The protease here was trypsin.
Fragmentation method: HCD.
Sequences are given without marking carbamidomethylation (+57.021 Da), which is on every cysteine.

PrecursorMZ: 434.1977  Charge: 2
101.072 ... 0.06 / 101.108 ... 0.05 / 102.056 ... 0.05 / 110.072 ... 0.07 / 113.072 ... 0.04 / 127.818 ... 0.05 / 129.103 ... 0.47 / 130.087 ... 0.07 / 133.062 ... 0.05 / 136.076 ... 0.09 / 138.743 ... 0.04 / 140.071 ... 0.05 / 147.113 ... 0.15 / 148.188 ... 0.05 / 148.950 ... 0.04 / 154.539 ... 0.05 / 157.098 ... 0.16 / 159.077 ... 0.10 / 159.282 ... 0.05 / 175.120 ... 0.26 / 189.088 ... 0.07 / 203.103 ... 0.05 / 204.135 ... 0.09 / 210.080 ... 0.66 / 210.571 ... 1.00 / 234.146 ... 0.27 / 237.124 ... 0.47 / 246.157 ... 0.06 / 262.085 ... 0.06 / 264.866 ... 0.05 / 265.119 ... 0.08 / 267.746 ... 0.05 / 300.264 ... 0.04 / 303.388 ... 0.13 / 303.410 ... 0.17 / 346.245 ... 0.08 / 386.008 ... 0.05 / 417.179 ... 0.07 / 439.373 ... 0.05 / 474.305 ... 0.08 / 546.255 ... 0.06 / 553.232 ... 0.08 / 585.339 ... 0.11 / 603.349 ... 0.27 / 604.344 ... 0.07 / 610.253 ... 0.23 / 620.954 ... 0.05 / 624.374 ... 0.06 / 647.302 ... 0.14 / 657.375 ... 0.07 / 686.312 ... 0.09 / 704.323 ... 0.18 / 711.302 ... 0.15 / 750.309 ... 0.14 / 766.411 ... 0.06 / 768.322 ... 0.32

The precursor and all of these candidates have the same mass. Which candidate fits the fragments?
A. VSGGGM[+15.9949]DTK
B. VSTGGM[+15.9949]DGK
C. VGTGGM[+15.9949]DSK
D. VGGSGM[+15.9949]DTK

C, namely VGTGGM[+15.9949]DSK. b and y ion matches: 2 for A, 3 for B, 7 for C and 4 for D.

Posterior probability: 0.99
Fragment ions: imm. K (101.108), a2 (129.103), y1-NH3 (130.087), y1 (147.113), b2 (157.098), y2 (234.146), internal-GGM[+15.9949] (262.085), y6-CH4SO (546.255), y5 (553.232), y6 (610.253), y7-CH4SO (647.302), y8-CH4SO (704.323), y7 (711.302), y8-H2O (750.309), y8 (768.322)